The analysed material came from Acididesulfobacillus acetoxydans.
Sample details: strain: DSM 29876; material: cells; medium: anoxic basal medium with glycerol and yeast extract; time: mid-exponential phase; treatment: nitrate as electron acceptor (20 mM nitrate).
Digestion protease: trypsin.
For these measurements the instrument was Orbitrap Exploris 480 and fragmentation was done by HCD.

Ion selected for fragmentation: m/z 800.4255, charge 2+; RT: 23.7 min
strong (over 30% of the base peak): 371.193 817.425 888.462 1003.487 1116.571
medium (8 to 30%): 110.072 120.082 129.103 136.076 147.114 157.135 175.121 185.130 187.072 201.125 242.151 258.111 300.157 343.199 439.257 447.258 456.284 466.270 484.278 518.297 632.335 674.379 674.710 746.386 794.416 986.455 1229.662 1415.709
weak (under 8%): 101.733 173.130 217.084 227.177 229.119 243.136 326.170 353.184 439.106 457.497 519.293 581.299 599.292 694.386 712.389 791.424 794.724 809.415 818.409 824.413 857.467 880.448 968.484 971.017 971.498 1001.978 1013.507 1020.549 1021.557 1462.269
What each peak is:
| m/z | ion |
|---|---|
| 147.11 | y1 |
| 447.26 | y5 |
| 518.30 | y6 |
| 632.34 | y7 |
| 746.39 | y8 |
| 817.43 | y9 |
| 888.46 | y10 |
| 1003.49 | y11 |
| 1116.57 | y12 |
| 1229.66 | y13 |
| 1415.71 | y15 |
| 185.13 | b2 |
| 242.15 | b3 |
| 371.19 | b4 |
| 484.28 | b5 |
| 712.39 | b7 |
| 129.10 | y1-H2O |
| 986.46 | y11-NH3 |
| 353.18 | b4-H2O |
| 466.27 | b5-H2O |
| 694.39 | b7-H2O |
| 157.14 | a2 |
| 343.20 | a4 |
| 456.28 | a5 |
| 791.42 | prec-H2O++ |
| 187.07 | GE internal |
| 201.13 | LD-CO internal |
| 227.18 | LL internal |
| 229.12 | LD internal |
| 243.14 | EL internal |
| 258.11 | AGE internal |
| 300.16 | GEL internal |
Top hit: LAGELLDAANNAGGSVK
Match probability: 0.99
Also possible: none in contention
Chemical formula: C67H114N20O25
Calculated monoisotopic mass: 1598.8264 Da
Precursor mass error: +6.3 ppm
Explained intensity: 75%
Bond coverage: 12 of 16
Protein's organism: Acididesulfobacillus acetoxydans
Residues whose order the peaks leave open: L1-A2, G13-V16